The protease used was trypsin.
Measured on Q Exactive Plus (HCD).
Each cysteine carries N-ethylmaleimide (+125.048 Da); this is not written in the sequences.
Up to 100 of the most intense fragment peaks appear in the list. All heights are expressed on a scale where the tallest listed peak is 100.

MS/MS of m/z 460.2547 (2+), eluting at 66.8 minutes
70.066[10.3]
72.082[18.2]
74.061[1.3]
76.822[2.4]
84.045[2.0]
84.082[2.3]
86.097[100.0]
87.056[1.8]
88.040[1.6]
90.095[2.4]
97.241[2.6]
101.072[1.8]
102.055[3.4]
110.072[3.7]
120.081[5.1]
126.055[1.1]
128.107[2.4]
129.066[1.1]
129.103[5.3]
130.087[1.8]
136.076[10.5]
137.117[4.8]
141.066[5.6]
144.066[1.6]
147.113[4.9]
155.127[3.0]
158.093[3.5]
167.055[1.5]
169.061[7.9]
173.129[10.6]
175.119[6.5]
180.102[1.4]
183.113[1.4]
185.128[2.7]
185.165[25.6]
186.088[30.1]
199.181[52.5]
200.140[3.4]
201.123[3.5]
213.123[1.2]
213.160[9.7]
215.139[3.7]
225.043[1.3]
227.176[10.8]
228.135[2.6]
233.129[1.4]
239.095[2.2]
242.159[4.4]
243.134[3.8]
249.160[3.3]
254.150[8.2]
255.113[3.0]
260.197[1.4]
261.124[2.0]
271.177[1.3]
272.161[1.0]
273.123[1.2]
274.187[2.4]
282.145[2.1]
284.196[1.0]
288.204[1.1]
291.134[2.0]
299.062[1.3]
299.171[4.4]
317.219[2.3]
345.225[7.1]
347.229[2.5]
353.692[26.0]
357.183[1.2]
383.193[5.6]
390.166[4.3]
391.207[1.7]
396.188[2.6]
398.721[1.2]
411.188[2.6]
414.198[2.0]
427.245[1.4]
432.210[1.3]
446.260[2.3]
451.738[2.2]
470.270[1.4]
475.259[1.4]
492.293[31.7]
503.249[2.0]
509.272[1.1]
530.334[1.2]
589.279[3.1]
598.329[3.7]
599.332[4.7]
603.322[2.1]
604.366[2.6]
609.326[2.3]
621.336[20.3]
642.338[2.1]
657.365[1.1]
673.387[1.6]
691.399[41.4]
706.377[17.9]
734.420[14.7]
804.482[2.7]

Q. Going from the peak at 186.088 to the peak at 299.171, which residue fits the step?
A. Delta = 113.083; match: leucine or isoleucine (L/I) (residue mass 113.084).

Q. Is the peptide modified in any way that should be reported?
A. The answer is no.

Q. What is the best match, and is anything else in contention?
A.
- ANLEFAVR - 99%

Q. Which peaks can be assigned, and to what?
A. {"V immonium": 72.082, "E-18 immonium": 84.045, "L/I immonium": 86.097, "N immonium": 87.056, "E immonium": 102.055, "F immonium": 120.081, "a2": 158.093, "b2-17": 169.061, "y1": 175.119, "b2": 186.088, "int(NL-28)": 200.140, "int(LE-28)": 215.139, "int(NL)": 228.135, "int(LE)": 243.134, "a3": 271.177, "y2": 274.187, "b3-17": 282.145, "b3": 299.171, "y3": 345.225, "b4-17": 411.188, "prec-17^2": 451.738, "y4": 492.293, "y5-18": 603.322, "y5": 621.336, "y6": 734.420}